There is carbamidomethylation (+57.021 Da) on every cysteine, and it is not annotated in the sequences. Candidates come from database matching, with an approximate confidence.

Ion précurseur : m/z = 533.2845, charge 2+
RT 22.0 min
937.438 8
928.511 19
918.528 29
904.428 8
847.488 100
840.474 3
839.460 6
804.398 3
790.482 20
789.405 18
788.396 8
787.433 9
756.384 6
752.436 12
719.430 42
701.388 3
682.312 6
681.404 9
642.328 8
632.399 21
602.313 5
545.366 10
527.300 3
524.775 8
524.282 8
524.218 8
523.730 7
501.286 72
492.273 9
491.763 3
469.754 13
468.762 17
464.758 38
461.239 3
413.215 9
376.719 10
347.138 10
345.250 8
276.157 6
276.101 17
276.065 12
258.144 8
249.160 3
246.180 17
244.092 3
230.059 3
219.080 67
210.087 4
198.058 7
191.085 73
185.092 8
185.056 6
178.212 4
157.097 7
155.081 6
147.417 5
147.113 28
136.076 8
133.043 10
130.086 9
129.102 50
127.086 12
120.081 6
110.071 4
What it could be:
- M[Oxidation]AGASSSLVVK 99%
PTMs: oxidation on M1
Chemical formula: C44H80N12O16S
Theoretical neutral mass: 1064.5536 Da
Error: +0.8 ppm
Matched intensity: 60%
Observed mass: 1064.554 Da
Cleavage: one end was not made by the enzyme
Stretches of unproven order: S7-L8
Fragment ions:
937.438 8 <unknown>
928.511 19 <unknown>
918.528 29 <y10>
904.428 8 <unknown>
847.488 100 <y9>
840.474 3 <unknown>
839.460 6 <unknown>
804.398 3 <unknown>
790.482 20 <unknown>
789.405 18 <unknown>
788.396 8 <unknown>
787.433 9 <unknown>
756.384 6 <b9-64>
752.436 12 <unknown>
719.430 42 <y7>
701.388 3 <unknown>
682.312 6 <unknown>
681.404 9 <unknown>
642.328 8 <unknown>
632.399 21 <y6>
602.313 5 <unknown>
545.366 10 <y5>
527.300 3 <unknown>
524.775 8 <prec-17^2+>
524.282 8 <prec-18^2+>
524.218 8 <unknown>
523.730 7 <unknown>
501.286 72 <prec-64^2+>
492.273 9 <unknown>
491.763 3 <unknown>
469.754 13 <unknown>
468.762 17 <unknown>
464.758 38 <unknown>
461.239 3 <unknown>
413.215 9 <unknown>
376.719 10 <unknown>
347.138 10 <b4>
345.250 8 <y3>
276.157 6 <unknown>
276.101 17 <b3>
276.065 12 <unknown>
258.144 8 <unknown>
249.160 3 <unknown>
246.180 17 <y2>
244.092 3 <unknown>
230.059 3 <unknown>
219.080 67 <b2>
210.087 4 <unknown>
198.058 7 <unknown>
191.085 73 <a2>
185.092 8 <unknown>
185.056 6 <unknown>
178.212 4 <unknown>
157.097 7 <unknown>
155.081 6 <b2-64>
147.417 5 <unknown>
147.113 28 <y1>
136.076 8 <unknown>
133.043 10 <unknown>
130.086 9 <y1-17>
129.102 50 <y1-18>
127.086 12 <unknown>
120.081 6 <unknown>
110.071 4 <unknown>

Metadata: Fragmentation: HCD; instrument: Orbitrap Fusion ETD. No biological sample was used; the peptides were synthesised.